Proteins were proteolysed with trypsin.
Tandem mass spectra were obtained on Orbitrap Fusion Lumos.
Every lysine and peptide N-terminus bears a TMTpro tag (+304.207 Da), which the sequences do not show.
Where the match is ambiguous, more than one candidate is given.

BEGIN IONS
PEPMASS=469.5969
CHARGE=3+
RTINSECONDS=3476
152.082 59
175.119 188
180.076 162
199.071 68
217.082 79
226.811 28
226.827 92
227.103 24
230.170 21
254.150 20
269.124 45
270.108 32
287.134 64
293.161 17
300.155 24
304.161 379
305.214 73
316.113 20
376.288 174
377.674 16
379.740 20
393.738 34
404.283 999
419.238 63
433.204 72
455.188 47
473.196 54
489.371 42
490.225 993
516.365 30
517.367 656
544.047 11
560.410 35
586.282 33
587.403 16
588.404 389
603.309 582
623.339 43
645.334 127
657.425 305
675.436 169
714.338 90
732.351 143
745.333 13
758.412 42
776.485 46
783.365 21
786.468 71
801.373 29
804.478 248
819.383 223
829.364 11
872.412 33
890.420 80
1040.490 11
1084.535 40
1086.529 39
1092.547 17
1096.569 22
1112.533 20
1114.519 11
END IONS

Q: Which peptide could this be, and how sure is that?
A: VIASELGEER
Confidence: 99%

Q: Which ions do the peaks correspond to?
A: 175.119 [y1] | 304.161 [y2] | 433.204 [y3] | 490.225 [y4] | 603.309 [y5] | 732.351 [y6] | 819.383 [y7] | 890.420 [y8] | 404.283 [b1] | 517.367 [b2] | 588.404 [b3] | 675.436 [b4] | 804.478 [b5] | 287.134 [y2-NH3] | 473.196 [y4-NH3] | 586.282 [y5-NH3] | 714.338 [y6-H2O] | 801.373 [y7-H2O] | 872.412 [y8-H2O] | 657.425 [b4-H2O] | 786.468 [b5-H2O] | 376.288 [a1] | 489.371 [a2] | 560.410 [a3] | 776.485 [a5] | 199.071 [internal-SE-H2O] | 217.082 [internal-SE] | 300.155 [internal-ELG] | 316.113 [internal-GEE] | 305.214 [whole tag]

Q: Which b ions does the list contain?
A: b1, b2, b3, b4 and b5.

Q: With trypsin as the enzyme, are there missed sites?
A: No missed sites.